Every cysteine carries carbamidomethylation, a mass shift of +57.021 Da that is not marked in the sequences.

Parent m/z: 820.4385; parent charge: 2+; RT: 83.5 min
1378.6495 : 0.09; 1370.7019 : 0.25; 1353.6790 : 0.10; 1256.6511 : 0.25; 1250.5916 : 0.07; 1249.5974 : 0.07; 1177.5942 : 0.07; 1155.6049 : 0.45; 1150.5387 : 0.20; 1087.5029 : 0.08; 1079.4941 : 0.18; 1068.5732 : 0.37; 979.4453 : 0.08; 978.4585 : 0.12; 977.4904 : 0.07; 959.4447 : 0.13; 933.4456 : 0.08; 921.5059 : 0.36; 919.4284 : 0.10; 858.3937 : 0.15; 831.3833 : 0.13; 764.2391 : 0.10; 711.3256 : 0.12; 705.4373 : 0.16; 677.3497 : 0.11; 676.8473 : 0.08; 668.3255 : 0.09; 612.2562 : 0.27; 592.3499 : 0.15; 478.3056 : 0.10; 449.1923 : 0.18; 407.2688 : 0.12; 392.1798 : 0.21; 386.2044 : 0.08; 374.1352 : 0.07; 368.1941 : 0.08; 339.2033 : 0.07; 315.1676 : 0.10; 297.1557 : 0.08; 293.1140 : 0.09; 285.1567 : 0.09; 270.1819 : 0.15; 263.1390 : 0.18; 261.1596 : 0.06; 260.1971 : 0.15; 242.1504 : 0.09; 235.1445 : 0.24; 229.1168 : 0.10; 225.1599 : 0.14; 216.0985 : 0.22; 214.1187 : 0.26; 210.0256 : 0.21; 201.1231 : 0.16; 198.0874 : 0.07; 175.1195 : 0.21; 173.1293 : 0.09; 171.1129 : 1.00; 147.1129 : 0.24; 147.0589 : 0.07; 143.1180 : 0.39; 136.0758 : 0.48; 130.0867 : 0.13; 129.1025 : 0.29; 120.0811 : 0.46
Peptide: VAVNTSFTDLNAFLK (99%)
Modified residues: none
Elemental formula: C75H118N18O23
Matched intensity: 59%
Backbone bonds with an ion: 12 of 14
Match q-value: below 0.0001
From protein: Coatomer subunit beta (CPC24, D7G7C5)
Protein positions: 864-878
Observed mass: 1638.862 Da
Order taken from the database: V1-A2, T8-D9
Matched peaks: immonium F 120.0811 | y1-H2O 129.1025 | y1-NH3 130.0867 | a2 143.1180 | y1 147.1129 | b2 171.1129 | internal NT-H2O 198.0874 | internal DL-CO 201.1231 | internal VN 214.1187 | internal NT 216.0985 | internal DL 229.1168 | y2 260.1971 | internal FL 261.1596 | b3 270.1819 | internal AVN 285.1567 | internal VNT-H2O 297.1557 | internal VNT 315.1676 | internal AVNT 386.2044 | y3 407.2688 | y4 478.3056 | y5 592.3499 | y12-H2O(2+) 676.8473 | y12-H2O(2+)+i 677.3497 | y6 705.4373 | y8 921.5059 | y9 1068.5732 | y10 1155.6049 | y11 1256.6511 | y12-NH3 1353.6790 | y12 1370.7019

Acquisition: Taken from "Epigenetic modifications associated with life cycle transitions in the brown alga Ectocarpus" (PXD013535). Organism: Ectocarpus siliculosus. Proteolytic enzyme: trypsin. Acquisition details: instrument Q Exactive HF-X, fragmentation HCD.